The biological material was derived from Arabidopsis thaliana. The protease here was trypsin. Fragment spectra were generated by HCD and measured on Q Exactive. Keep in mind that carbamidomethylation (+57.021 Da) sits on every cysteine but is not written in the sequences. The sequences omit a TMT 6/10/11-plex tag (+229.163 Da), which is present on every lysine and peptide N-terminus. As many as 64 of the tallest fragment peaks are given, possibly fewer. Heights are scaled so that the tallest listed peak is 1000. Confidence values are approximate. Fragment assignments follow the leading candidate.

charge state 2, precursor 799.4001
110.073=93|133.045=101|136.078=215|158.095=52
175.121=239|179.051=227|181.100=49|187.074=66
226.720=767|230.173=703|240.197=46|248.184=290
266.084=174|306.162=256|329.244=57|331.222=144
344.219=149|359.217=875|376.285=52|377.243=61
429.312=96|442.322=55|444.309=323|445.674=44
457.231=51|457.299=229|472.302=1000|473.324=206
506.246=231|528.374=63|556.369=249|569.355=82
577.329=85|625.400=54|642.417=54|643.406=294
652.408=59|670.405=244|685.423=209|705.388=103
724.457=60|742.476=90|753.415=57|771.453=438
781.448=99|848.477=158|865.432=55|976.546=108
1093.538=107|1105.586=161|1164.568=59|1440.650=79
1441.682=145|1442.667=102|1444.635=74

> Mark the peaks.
{"y1": 179.051, "y2": 266.084, "b1": 329.244, "b2": 442.322, "b3": 556.369, "b4": 685.423, "b5": 848.477, "b6": 976.546, "b7": 1105.586, "a3": 528.374, "C(cam) immonium": 133.045, "Y immonium": 136.078, "whole tag": 230.173}

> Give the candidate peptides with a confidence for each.
1. VLNEYQEVQSC - almost certain

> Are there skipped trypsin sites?
No, none.

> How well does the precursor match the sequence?
The expected m/z is 799.3901, making the error +12.5 ppm.